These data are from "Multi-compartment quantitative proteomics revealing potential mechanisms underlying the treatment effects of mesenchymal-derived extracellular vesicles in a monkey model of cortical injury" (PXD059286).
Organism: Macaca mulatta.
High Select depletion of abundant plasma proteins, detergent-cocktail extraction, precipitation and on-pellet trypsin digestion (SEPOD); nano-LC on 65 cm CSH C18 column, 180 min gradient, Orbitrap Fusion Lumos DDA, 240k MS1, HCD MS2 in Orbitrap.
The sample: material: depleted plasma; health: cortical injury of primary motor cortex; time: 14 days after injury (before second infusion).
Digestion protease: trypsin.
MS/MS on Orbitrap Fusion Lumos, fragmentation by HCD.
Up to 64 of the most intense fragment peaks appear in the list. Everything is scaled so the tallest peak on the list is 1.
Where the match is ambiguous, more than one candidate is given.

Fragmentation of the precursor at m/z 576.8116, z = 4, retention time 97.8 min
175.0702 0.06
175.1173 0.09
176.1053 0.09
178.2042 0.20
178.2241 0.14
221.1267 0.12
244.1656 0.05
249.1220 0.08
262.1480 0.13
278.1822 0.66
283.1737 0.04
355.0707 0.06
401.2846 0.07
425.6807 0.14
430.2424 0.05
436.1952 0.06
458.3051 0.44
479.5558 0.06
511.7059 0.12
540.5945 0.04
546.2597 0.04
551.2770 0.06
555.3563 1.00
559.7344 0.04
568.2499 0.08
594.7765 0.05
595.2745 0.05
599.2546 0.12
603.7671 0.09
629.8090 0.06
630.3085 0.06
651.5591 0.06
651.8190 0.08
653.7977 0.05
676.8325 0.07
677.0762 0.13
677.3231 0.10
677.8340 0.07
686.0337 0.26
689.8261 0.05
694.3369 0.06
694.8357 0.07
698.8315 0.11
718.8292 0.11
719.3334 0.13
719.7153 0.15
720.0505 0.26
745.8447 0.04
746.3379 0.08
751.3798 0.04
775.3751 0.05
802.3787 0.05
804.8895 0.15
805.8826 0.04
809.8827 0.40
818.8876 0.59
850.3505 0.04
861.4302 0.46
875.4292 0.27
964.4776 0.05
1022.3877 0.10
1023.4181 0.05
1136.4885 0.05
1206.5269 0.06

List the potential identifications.
- FTFEYSRRHPDLSIPGLLR - 0.99

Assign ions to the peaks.
175.12 [y1+]; 221.13 [a2+]; 249.12 [b2+]; 278.18 [y5++]; 401.28 [y3+]; 458.31 [y4+]; 479.56 [b11+++]; 546.26 [b13+++]; 555.36 [y5+]; 686.03 [y17+++]; 718.83 [b11++]; 719.33 [b11++ isotope]; 719.72 [y18+++]; 720.05 [y18+++ isotope]; 775.38 [b12++]; 809.88 [b13-H2O++]; 818.89 [b13++]; 875.43 [b14++]
Likely also present: SSTSPDRIFFHLNAVALGDGGHYTC(cam)R, 5+, precursor 576.48. Ions: 175.07 [b2+]; 436.20 [y3+]; 599.25 [y4+]; 850.35 [y7+]; 1206.53 [y11+]